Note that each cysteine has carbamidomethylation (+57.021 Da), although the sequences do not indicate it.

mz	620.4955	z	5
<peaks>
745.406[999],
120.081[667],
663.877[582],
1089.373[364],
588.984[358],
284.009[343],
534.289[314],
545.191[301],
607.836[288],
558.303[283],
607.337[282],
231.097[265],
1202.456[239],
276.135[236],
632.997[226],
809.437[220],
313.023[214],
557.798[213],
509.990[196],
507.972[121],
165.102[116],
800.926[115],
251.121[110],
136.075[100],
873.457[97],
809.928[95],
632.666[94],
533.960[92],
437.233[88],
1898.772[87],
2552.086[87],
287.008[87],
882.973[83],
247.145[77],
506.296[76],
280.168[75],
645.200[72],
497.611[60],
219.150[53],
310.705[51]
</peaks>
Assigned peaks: y4++ = 280.168, y9++ = 557.798, y10++ +V = 607.337, y11++ +L = 663.877, y12++ +Y = 745.406, y13++ +Q = 809.437, y14++ +F = 882.973, y14+++ = 588.984, y15+++ +M = 632.666, y13-NH3++ = 800.926, internal-FQ = 276.135, immonium F = 120.081, immonium Y = 136.075, y9++ iso1 = 558.303, y10++ iso1 = 607.836
Interpretation: EGLHCDFACLMFQYLVNKPSEERVR (confidence 0.90)
Chemical formula: C135H208N38O40S3
Calculated mass: 3097.4572 Da
Backbone bonds with an ion: 8 of 24
Protein match: Ribonucleoside-diphosphate reductase subunit M2 B (RRM2B, Q7LG56)
Protein positions: 228-252

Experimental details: Sample origin: Homo sapiens. MS/MS fragmentation: HCD.